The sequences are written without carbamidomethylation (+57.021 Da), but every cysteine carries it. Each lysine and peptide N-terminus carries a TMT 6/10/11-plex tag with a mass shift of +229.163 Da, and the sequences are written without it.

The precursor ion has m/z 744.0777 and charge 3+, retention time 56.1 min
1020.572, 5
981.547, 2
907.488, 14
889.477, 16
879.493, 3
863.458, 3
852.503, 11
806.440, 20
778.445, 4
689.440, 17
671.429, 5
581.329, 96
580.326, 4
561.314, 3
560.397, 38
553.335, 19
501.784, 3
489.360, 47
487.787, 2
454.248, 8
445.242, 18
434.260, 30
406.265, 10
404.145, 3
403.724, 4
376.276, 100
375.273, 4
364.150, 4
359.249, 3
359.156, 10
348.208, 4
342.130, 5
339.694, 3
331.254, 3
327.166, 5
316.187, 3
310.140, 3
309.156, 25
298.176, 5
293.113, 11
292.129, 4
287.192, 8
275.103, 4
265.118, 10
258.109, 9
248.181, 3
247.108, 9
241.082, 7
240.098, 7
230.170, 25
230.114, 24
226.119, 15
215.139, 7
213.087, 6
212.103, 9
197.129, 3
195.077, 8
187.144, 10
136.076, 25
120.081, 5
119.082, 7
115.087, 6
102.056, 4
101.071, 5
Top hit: GFFPQTITQEYEAIK
Certainty: 99%
Close rivals: none found
Mods: only the fixed ones
Precursor mass error: +1.1 ppm
Bonds covered: 12 of 14
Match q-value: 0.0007
Protein: Nebulin (Neb, A0A571BF58)
Position in protein: 464-478
Taxon: Mus musculus
Precursor neutral mass: 2229.211 Da
Order taken from the database: P4-Q5, T8-Q9
Peak labels:
1020.572, 5 <b7>
981.547, 2 <y6>
907.488, 14 <b6>
889.477, 16 <b6-H2O>
879.493, 3 <a6>
863.458, 3 <?>
852.503, 11 <y5>
806.440, 20 <b5>
778.445, 4 <a5>
689.440, 17 <y4>
671.429, 5 <y4-H2O>
581.329, 96 <b3>
580.326, 4 <?>
561.314, 3 <?>
560.397, 38 <y3>
553.335, 19 <a3>
501.784, 3 <?>
489.360, 47 <y2>
487.787, 2 <?>
454.248, 8 <?>
445.242, 18 <?>
434.260, 30 <b2>
406.265, 10 <a2>
404.145, 3 <?>
403.724, 4 <?>
376.276, 100 <y1>
375.273, 4 <?>
364.150, 4 <int YEA>
359.249, 3 <y1-NH3>
359.156, 10 <int TQE>
348.208, 4 <?>
342.130, 5 <?>
339.694, 3 <?>
331.254, 3 <?>
327.166, 5 <int PQT>
316.187, 3 <int TIT>
310.140, 3 <?>
309.156, 25 <int PQT-H2O>
298.176, 5 <int TIT-H2O>
293.113, 11 <int EY>
292.129, 4 <?>
287.192, 8 <b1>
275.103, 4 <int EY-H2O>
265.118, 10 <int EY-CO>
258.109, 9 <int QE>
248.181, 3 <?>
247.108, 9 <?>
241.082, 7 <?>
240.098, 7 <int QE-H2O>
230.170, 25 <cleaved tag>
230.114, 24 <int QT>
226.119, 15 <int PQ>
215.139, 7 <int TI>
213.087, 6 <?>
212.103, 9 <int QT-H2O>
197.129, 3 <int TI-H2O>
195.077, 8 <?>
187.144, 10 <int TI-CO>
136.076, 25 <imm Y>
120.081, 5 <imm F>
119.082, 7 <?>
115.087, 6 <?>
102.056, 4 <imm E>
101.071, 5 <imm Q>

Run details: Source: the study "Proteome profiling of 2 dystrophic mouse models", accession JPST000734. The sample comes from Mus musculus. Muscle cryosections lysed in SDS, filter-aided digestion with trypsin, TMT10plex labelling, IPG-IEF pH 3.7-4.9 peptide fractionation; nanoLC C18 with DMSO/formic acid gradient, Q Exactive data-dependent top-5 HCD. Recorded for this sample: strain: C57BL/6 background; material: tibialis anterior muscle; health: mixed: healthy and Duchenne muscular dystrophy models; time: 16 weeks of age; multiplexed genotypes: wild type, mdx, mdx52 (3 mice each); fraction: IEF fraction 62. Enzyme: trypsin. Instrument: Q Exactive (fragmentation by HCD).